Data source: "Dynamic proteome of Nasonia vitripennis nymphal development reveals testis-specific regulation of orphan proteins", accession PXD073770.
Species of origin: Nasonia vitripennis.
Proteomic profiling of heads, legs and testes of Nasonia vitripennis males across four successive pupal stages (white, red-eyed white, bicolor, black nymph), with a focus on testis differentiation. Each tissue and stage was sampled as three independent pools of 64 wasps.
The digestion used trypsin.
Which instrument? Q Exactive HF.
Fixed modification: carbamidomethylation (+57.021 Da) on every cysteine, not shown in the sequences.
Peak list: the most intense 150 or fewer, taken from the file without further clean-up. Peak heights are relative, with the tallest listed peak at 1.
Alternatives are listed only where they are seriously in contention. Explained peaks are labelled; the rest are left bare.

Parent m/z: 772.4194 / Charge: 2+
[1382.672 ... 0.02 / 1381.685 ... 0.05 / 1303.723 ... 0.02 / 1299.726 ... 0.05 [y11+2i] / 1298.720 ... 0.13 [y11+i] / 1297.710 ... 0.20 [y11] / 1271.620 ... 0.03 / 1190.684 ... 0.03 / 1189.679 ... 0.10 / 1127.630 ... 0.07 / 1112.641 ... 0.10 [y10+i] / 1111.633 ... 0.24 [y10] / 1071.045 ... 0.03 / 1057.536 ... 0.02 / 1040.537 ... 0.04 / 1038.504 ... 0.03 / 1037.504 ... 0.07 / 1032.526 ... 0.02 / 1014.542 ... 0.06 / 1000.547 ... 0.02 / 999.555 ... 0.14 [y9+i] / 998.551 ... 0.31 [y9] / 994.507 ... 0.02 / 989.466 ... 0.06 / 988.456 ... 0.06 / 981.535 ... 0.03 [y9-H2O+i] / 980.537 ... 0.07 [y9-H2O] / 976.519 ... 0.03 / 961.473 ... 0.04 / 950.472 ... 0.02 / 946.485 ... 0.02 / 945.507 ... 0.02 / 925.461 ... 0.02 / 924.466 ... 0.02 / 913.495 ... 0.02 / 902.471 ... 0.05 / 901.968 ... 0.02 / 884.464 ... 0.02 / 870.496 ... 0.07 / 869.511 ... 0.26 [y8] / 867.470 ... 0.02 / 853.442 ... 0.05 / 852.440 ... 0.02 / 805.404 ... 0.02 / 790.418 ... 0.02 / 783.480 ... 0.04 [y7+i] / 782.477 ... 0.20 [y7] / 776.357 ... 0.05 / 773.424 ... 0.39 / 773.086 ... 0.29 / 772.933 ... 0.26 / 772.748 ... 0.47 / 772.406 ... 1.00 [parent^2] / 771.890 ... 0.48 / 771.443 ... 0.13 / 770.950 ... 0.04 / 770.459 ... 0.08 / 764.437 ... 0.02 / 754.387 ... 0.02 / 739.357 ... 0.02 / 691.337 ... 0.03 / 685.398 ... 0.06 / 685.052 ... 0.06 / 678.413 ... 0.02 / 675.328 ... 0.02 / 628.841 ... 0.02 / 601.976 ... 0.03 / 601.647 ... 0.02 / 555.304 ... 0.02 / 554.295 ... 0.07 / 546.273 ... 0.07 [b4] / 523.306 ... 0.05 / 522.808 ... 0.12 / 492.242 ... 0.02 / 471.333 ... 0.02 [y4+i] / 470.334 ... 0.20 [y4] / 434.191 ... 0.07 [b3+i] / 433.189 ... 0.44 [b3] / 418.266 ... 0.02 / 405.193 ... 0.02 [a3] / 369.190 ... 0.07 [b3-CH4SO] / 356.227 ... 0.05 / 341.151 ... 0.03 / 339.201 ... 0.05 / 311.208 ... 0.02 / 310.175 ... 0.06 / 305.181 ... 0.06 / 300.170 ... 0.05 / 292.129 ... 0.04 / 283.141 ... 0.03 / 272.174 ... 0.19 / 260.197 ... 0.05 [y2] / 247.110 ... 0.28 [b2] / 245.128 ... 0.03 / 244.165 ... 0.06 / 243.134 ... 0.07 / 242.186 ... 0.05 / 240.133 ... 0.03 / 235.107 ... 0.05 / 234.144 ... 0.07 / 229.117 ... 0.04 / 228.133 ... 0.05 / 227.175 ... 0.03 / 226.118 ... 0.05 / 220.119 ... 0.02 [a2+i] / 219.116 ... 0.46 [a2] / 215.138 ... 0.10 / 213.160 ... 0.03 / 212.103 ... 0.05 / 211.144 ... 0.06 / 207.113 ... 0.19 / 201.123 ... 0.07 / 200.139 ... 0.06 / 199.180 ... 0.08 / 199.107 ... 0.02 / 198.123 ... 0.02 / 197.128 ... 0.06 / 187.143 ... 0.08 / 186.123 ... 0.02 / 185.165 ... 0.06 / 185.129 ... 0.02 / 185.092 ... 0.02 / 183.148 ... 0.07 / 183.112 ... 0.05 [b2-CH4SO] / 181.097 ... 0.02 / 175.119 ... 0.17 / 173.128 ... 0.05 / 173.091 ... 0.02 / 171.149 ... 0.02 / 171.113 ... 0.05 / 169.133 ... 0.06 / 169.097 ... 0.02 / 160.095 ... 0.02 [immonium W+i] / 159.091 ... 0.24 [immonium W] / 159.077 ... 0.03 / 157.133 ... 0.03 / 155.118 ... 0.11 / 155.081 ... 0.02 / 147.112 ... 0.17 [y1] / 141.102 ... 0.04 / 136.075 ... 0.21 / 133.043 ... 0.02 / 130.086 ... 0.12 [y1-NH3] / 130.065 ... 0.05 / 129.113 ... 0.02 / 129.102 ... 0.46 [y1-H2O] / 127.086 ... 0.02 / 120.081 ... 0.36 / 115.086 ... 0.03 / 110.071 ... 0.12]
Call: M[Oxidation]VWIESPTNPLLK
Reliability: 90%
Mods: oxidation on M1
Molecular formula: C71H114N16O20S
Calculated monoisotopic mass: 1542.8116 Da
Share of listed intensity explained: 42%
Backbone bonds with an ion: 8 of 12
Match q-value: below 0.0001
Organism: Nasonia vitripennis
Likely interfering peptide: KLNPETALFIIASK/2 at m/z 772.96, with y2 234.14, b2 242.19, y3 305.18, b3 356.23, y4 418.27, y6 678.41, y11 1189.68, y12 1303.72